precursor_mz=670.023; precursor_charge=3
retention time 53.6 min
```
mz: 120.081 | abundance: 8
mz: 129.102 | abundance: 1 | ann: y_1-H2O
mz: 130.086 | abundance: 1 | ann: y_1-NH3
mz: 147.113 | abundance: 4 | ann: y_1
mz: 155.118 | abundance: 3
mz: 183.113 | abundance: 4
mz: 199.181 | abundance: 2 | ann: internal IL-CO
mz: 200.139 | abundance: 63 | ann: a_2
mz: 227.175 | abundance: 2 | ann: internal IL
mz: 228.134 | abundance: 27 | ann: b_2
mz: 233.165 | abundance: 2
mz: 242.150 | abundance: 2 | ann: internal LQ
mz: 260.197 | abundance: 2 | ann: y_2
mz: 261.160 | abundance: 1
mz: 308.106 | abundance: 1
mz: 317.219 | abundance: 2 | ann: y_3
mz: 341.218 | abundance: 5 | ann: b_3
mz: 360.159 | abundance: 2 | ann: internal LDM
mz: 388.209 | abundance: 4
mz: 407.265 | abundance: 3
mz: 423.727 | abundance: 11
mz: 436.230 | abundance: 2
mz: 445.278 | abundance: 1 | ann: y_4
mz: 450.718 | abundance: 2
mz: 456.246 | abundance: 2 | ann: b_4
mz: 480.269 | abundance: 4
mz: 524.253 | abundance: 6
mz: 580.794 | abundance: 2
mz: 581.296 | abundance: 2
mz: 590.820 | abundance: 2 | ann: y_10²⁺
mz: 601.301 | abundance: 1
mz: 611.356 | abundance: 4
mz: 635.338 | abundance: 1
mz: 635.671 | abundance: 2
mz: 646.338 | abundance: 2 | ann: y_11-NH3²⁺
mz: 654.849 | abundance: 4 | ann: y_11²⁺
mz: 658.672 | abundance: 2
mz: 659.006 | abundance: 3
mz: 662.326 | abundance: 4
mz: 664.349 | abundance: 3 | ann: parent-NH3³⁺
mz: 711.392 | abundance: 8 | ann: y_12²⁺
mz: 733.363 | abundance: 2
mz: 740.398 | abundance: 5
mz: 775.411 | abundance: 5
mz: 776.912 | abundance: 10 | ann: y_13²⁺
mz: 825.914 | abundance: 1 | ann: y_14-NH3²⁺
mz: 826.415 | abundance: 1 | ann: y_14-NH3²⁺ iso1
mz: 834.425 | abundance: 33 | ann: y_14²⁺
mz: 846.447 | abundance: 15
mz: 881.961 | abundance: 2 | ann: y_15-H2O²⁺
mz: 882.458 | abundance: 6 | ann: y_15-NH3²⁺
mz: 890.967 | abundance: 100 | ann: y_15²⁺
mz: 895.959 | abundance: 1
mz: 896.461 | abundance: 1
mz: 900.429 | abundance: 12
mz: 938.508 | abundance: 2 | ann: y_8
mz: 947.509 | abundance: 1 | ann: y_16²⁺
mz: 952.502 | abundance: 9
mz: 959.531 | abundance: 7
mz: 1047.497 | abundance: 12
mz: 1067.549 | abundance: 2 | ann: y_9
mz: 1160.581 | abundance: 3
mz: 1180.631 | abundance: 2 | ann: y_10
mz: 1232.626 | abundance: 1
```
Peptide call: NILDMLQLENHELQGLK
Assignment confidence: 0.99
Not ruled out: none
Molecular formula: C87H146N24O28S | Calculated monoisotopic mass: 2007.0459 Da | Bonds covered: 13 of 16 | Neutral mass: 2007.047 Da | Residues whose order the peaks leave open: N10-L13

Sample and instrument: Sample details: run type: standard. For these spectra the fragmentation method was HCD. Source: synthetic peptides.